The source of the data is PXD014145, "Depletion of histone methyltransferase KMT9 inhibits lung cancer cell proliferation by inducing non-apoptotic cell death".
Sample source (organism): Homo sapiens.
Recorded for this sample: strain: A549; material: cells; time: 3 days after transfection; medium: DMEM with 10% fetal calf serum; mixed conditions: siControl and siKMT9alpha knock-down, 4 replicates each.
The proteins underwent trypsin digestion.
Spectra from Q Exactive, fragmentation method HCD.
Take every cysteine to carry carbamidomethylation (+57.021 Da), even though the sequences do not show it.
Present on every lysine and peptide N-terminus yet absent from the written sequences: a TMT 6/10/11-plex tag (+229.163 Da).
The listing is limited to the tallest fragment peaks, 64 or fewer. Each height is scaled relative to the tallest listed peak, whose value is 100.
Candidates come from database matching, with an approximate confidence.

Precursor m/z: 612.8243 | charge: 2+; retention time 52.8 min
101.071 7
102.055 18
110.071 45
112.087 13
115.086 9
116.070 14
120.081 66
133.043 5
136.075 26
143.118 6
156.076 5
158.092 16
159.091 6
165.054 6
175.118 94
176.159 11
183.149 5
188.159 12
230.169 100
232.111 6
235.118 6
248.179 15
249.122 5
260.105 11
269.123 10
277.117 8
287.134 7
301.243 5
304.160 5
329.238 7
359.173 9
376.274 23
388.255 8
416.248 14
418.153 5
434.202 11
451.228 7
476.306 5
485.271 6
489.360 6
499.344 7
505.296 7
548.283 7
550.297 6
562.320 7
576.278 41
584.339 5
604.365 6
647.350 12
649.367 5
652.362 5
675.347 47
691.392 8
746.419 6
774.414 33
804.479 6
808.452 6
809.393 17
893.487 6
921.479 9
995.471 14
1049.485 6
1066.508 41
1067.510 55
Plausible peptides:
1. WCVVFER (prob. 0.99)
Elemental formula: C54[13C]4H86N13[15N]O13S
Share of listed intensity explained: 59%
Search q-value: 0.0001
Observed mass: 1223.634 Da
Residues the ladder does not order: none
Identified fragments: imm. E (102.055), imm. R-NH3 (112.087), imm. F (120.081), imm. C(cam) (133.043), y_1-NH3 (158.092), imm. W (159.091), y_1 (175.118), tag ion (230.169), int CV-CO (232.111), int FE-CO (249.122), int CV (260.105), int FE (277.117), y_2-NH3 (287.134), y_2 (304.160), int CVV (359.173), a_1 (388.255), b_1 (416.248), y_3-NH3 (434.202), y_3 (451.228), a_2 (548.283), y_4 (550.297), b_2 (576.278), a_3 (647.350), y_5 (649.367), b_3 (675.347), a_4 (746.419), b_4 (774.414), y_6 (809.393), a_5 (893.487), b_5 (921.479)